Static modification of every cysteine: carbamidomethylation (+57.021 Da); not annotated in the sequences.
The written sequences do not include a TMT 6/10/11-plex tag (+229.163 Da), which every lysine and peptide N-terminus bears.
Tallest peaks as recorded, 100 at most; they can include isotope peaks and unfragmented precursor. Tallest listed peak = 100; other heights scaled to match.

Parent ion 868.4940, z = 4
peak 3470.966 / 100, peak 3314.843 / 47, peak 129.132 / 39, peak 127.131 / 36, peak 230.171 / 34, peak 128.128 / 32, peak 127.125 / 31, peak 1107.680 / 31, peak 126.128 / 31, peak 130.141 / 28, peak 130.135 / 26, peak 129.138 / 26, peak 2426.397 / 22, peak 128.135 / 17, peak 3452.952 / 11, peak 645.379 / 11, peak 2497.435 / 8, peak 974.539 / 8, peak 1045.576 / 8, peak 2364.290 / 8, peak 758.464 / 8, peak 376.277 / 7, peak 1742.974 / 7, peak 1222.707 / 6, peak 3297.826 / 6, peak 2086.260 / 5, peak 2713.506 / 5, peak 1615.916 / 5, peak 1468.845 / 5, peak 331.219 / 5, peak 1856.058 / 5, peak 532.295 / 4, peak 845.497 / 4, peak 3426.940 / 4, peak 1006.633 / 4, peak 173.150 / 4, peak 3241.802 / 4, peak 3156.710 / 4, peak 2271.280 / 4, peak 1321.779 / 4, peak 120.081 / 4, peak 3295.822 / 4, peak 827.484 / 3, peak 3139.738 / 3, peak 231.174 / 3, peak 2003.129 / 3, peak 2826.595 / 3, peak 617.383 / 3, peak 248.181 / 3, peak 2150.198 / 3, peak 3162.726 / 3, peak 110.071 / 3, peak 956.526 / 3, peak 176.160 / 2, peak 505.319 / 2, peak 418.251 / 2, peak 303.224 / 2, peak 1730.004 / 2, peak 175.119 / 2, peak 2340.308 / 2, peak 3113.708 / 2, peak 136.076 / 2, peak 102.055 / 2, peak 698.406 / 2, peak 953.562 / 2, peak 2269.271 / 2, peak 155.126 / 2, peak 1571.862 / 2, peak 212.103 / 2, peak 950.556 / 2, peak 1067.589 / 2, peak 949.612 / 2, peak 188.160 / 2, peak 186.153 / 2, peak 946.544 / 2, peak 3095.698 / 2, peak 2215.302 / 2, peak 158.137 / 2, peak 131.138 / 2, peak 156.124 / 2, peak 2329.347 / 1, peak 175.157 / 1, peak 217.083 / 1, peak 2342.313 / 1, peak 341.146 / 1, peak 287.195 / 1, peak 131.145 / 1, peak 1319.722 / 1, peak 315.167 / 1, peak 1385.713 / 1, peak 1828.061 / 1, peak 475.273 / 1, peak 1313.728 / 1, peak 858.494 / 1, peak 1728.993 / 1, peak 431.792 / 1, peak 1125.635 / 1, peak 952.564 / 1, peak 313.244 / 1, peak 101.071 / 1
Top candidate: TSGGLLSEAPNEKLFFVDTGSKEK [99%]
Monoisotopic mass: 3469.9480 Da
Explained intensity: 82%
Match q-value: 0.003
Source protein: Ribosome biogenesis protein NOP53 (NOP53, Q9NZM5)
Order taken from the database: none
Annotated peaks: 376.28: y1; 505.32: y2; 431.79: y3^2; 949.61: y4; 1006.63: y5; 1107.68: y6; 1222.71: y7; 1321.78: y8; 1468.85: y9; 1615.92: y10; 1728.99: y11; 2086.26: y12; 2215.30: y13; 2329.35: y14; 2426.40: y15; 2497.44: y16; 2713.51: y18; 2826.60: y19; 331.22: b1; 418.25: b2; 475.27: b3; 532.30: b4; 645.38: b5; 758.46: b6; 845.50: b7; 974.54: b8; 1045.58: b9; 1385.71: b12; 1742.97: b13; 1856.06: b14; 2003.13: b15; 2150.20: b16; 2364.29: b18; 3095.70: b23; 827.48: b7-H2O; 956.53: b8-H2O; 303.22: a1; 617.38: a5; 946.54: a8; 1828.06: a14; 3470.97: precursor; 212.10: int PN; 217.08: int SE; 315.17: int SGGL; 341.15: int PNE; 698.41: int PNEK; 102.06: immonium E; 120.08: immonium F; 230.17: cleaved tag; 126.13: tag reporter; 127.13: tag reporter; 127.13: tag reporter; 128.13: tag reporter; 128.14: tag reporter; 129.13: tag reporter; 129.14: tag reporter; 130.14: tag reporter; 130.14: tag reporter; 131.14: tag reporter; 131.15: tag reporter; 231.17: cleaved tag+i

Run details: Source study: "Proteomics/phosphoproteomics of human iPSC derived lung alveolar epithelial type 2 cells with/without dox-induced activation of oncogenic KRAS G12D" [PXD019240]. The material is from Homo sapiens. Conditions of this sample: strain: iPSC line with NKX2-1 GFP and SFTPC tdTomato reporters; material: iPSC-derived alveolar epithelial type 2 cells; genotype: doxycycline-inducible KRAS G12D in AAVS1; extract: whole proteome; tmt mix: doxycycline vs vehicle. Cleavage enzyme: trypsin. Data acquired on Q Exactive HF-X. The peak lists were processed by MaxQuant, which moves fragments of known charge to their 1+ m/z.